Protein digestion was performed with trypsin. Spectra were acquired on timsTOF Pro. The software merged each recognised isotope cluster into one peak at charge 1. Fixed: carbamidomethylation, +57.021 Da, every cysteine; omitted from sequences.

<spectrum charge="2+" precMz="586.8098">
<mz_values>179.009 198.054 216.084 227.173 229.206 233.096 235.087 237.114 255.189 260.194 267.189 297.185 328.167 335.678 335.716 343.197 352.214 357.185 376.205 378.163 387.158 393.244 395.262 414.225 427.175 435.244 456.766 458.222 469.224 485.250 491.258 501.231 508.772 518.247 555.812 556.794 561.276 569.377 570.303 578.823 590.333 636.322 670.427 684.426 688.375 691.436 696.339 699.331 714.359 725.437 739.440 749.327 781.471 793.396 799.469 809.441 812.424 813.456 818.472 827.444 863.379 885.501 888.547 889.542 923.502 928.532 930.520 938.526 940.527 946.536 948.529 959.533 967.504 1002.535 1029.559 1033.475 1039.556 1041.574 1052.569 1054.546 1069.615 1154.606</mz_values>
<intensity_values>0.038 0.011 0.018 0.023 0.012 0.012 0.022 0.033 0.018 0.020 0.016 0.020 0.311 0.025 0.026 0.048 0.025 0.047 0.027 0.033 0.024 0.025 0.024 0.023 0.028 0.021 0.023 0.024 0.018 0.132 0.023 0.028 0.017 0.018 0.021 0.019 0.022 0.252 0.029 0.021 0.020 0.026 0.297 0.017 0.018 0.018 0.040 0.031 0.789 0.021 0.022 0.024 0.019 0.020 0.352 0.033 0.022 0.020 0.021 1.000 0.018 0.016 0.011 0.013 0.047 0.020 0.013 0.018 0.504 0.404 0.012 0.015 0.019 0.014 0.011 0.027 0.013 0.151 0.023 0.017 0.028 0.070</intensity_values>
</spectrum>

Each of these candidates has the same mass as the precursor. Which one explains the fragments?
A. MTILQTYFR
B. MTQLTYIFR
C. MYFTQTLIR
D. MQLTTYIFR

It is A, MTILQTYFR.

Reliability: 0.99
Matched peaks:
| m/z | ion |
|---|---|
| 827.444 | y6 |
| 714.359 | y5 |
| 940.527 | y7 |
| 328.167 | b3-18 |
| 1041.574 | y8 |
| 485.250 | y3 |
| 343.197 | internal LQT |
| 923.502 | y7-17 |
| 570.303 | b5-17 |
| 414.225 | y6(2+) |
| 688.375 | b6 |
| 233.096 | b2 |